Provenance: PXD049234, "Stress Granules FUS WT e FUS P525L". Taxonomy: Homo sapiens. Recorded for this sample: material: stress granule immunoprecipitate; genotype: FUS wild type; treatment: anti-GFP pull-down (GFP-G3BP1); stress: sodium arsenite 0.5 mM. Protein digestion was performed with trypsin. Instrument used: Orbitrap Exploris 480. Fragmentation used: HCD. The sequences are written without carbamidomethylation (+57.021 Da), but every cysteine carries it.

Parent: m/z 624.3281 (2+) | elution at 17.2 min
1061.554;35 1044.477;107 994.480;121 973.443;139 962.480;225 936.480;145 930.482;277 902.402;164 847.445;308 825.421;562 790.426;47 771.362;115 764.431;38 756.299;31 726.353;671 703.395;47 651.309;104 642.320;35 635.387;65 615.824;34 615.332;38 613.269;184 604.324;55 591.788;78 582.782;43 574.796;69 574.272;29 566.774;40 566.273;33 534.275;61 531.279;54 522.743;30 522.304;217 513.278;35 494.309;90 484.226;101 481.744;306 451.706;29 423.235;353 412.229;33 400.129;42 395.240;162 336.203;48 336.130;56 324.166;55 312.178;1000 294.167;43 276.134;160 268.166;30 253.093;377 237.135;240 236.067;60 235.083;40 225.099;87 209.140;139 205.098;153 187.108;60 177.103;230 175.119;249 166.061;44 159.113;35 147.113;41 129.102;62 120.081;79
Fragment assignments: 175.119 is y1 +R; 312.178 is y2 +H; 484.226 is y4 +GD; 613.269 is y5 +E; 726.353 is y6 +I; 825.421 is y7 +V; 962.480 is y8 +H; 481.744 is y8^2; 1061.554 is y9 +V; 531.279 is y9^2; 574.796 is y10^2 +S; 187.108 is b2 +VS; 423.235 is b4 +VH; 522.304 is b5 +V; 635.387 is b6 +I; 764.431 is b7 +E; 936.480 is b9 +GD; 294.167 is y2-H2O; 268.166 is b3-H2O; 159.113 is a2; 395.240 is a4; 494.309 is a5; 209.140 is internal VH-CO; 225.099 is internal DH-CO; 237.135 is internal VH; 253.093 is internal DH; 324.166 is internal SVH; 336.203 is internal VHV
Putative peptide: VSVHVIEGDHR
ID confidence: firm
Modifications: none; Elemental formula: C53H86N18O17; Monoisotopic mass: 1246.6418 Da; Intensity explained: 65%; Cleavages seen: 9 of 10; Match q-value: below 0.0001; Precursor neutral mass: 1246.642 Da; Residues the ladder does not order: G8-D9